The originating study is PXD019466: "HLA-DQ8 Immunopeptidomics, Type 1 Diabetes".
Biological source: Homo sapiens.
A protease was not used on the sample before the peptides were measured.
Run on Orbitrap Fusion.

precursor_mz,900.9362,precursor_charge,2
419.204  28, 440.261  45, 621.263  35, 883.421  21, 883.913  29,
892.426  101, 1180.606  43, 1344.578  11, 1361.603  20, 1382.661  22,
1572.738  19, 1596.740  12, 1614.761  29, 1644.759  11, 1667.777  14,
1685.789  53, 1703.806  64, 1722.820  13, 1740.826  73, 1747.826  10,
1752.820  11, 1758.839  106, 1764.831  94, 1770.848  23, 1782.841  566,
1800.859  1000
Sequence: RFDSDAASPREEPRAP
Confidence: 90%
Chemical formula: C75H117N25O27; Error: +1.5 ppm; Matched intensity: 58%; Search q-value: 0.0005; Protein match: HLA class I histocompatibility antigen, B alpha chain (HLA-B, P01889); Position in protein: 59-74; Observed mass: 1799.858 Da
What each peak is: 1800.86 -> precursor, 892.43 -> precursor-NH3++, 1685.79 -> b15, 440.26 -> y4, 1180.61 -> y11, 621.26 -> b5, 1614.76 -> b14, 419.20 -> b3, 1382.66 -> y13, 1361.60 -> b12, 1667.78 -> b15-H2O, 1596.74 -> b14-H2O, 1344.58 -> b12-NH3, 1644.76 -> y15